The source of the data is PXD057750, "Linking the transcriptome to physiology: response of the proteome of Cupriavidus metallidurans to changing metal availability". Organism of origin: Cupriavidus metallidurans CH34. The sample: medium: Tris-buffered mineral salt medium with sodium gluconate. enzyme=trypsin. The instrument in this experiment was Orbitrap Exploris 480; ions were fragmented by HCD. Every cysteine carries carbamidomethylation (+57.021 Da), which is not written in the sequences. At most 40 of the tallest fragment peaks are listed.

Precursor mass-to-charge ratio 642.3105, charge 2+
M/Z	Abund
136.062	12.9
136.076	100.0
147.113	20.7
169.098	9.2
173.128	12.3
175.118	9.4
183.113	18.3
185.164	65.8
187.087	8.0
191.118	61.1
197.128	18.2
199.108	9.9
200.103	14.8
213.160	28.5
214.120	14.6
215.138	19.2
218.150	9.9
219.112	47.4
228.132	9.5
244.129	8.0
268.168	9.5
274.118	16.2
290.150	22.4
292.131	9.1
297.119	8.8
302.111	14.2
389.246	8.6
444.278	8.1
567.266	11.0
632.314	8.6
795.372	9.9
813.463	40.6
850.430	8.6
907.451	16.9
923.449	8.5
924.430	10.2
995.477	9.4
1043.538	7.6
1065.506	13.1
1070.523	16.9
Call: AFAAGADISMMAK
Match confidence: 99%
Chemical formula: C55H90N14O17S2
Calculated mass: 1282.6050 Da
Bonds covered: 6 of 12
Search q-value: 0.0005
Organism: Cupriavidus metallidurans
Residues the ladder does not order: A1-F2, A4-A6, D7-I8, S9-M11
Fragment matches:
y1: 147.113
a2: 191.118
internal-AAG: 200.103
y2: 218.150
b2: 219.112
b3: 290.150
y5: 567.266
y7: 795.372
y11: 1065.506